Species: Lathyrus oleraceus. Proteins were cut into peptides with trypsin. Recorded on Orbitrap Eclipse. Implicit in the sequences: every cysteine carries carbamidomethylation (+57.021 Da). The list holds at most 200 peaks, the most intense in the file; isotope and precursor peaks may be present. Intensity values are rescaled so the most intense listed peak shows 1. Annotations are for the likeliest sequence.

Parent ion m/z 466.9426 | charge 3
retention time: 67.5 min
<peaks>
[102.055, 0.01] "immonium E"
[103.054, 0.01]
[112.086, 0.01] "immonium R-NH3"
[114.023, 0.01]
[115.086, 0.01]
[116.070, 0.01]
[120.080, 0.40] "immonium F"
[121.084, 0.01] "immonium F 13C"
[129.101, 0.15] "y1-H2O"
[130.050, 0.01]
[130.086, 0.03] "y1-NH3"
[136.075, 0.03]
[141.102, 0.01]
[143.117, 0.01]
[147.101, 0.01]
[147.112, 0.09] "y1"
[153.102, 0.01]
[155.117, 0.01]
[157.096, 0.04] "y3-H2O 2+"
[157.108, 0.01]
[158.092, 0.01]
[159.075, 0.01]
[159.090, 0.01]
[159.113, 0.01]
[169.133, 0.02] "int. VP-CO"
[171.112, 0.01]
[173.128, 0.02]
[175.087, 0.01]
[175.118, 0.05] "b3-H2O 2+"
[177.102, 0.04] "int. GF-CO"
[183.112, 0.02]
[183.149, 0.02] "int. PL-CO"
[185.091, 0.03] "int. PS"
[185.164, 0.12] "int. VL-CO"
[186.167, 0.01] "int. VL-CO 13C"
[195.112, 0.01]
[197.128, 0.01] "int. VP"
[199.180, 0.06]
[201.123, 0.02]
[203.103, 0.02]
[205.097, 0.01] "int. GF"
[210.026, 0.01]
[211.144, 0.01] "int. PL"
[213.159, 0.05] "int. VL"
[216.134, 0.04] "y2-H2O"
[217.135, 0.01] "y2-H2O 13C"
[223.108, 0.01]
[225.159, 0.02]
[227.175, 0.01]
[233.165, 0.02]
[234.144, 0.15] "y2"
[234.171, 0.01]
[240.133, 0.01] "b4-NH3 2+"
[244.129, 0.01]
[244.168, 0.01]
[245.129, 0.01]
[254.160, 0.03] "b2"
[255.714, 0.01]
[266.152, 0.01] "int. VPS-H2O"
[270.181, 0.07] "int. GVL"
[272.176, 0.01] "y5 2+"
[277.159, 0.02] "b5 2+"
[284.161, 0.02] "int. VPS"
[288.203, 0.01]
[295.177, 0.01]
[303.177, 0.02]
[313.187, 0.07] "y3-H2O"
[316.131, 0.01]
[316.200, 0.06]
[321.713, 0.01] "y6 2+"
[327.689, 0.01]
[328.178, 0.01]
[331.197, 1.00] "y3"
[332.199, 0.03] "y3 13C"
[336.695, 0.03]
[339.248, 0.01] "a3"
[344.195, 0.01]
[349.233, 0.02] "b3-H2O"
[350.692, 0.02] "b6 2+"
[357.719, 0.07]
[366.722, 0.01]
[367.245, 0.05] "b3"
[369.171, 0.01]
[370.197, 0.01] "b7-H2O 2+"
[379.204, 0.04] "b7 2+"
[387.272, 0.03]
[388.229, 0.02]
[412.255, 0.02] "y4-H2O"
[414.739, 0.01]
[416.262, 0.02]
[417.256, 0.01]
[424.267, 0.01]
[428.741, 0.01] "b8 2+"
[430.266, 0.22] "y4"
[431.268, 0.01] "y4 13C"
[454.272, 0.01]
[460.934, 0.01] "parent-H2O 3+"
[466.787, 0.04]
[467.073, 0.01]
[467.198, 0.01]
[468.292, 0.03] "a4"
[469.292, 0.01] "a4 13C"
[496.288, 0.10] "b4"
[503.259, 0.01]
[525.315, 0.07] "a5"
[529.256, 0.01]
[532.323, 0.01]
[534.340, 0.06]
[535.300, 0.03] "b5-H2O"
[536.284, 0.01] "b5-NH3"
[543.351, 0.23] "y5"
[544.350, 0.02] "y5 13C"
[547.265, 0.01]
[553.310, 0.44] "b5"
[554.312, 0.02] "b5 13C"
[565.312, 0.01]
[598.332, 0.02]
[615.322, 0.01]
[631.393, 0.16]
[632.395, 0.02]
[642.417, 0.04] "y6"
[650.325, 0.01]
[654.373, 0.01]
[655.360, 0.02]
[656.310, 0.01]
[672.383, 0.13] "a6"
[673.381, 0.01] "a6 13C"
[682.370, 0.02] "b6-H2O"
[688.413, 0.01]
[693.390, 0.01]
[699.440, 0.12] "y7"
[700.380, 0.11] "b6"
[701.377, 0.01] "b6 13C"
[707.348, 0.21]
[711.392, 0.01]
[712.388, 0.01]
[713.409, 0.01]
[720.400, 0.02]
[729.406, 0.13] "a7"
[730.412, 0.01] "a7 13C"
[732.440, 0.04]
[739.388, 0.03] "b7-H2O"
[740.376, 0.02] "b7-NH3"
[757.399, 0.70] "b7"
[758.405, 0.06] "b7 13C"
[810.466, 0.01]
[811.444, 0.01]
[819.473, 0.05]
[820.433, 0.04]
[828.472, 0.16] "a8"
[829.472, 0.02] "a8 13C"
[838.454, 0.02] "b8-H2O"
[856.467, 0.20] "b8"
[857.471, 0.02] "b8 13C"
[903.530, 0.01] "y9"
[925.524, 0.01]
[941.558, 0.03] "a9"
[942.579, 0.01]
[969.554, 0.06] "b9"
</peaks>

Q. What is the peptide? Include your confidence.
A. RPLEGFGVLVPSK, secure, 99%

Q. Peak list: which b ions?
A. b2, b3, b4, b5, b6, b7, b8 and b9.